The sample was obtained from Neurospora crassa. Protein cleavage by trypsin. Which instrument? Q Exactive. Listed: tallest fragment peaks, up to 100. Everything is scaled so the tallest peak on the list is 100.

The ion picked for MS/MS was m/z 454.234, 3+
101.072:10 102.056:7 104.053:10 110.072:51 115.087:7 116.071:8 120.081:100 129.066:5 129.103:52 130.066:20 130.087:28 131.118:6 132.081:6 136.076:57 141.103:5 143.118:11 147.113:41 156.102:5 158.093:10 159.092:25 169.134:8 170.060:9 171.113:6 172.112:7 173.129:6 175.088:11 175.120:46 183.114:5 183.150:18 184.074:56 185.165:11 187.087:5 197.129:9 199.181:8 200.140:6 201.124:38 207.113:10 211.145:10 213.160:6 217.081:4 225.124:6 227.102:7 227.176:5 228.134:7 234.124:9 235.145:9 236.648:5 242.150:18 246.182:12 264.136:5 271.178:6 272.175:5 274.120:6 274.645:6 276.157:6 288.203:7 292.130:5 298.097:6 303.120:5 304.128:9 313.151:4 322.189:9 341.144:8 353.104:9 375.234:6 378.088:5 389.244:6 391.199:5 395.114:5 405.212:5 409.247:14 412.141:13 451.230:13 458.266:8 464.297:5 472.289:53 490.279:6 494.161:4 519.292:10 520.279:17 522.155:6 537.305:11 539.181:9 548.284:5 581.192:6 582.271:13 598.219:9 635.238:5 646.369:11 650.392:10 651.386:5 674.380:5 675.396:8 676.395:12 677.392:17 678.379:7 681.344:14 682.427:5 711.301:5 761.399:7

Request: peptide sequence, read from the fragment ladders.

The precursor, m/z 454.234 with charge state 3+, has neutral mass 1359.680 Da.

The y ladder begins at 19.018 (water plus a proton) and is read from the C-terminus:
y1 147.113: +128.095 = K
y2 246.182: +99.069 = V
y3 409.247: +163.065 = Y
y4 537.305: +128.058 = Q
y5 650.392: +113.087 = L/I
Remaining mass between the last y ion and MH+: 710.30 = an unread stretch

b series read N-terminus first; origin at a proton (1.007):
b? 412.141: +411.134 = an unread stretch
b? 598.219: +186.078 = W
b? 711.301: +113.082 = L/I

Reading, N- to C-terminus: {411.134}WLLQYVK (unresolved stretches are given as masses). Any L could be I.

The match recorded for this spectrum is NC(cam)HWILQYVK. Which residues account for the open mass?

The gap of 411.134 is NC(cam)H, calculated 411.132.
Its calculated mass is 1359.676 Da, and the precursor gives 1359.680.

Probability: 0.99
Fragment assignments:
| m/z | ion |
|---|---|
| 136.076 | immonium Y |
| 129.103 | y1-H2O |
| 110.072 | immonium H |
| 147.113 | y1 |
| 130.087 | y1-NH3 |
| 159.092 | immonium W |
| 520.279 | y4-NH3 |
| 409.247 | y3 |
| 412.141 | b3 |
| 246.182 | y2 |
| 537.305 | y4 |
| 519.292 | y4-H2O |
| 650.392 | y5 |
| 101.072 | immonium Q |
| 598.219 | b4 |
| 581.192 | b4-NH3 |
| 395.114 | b3-NH3 |
| 405.212 | int LQY |
| 391.199 | int QYV |
| 711.301 | b5 |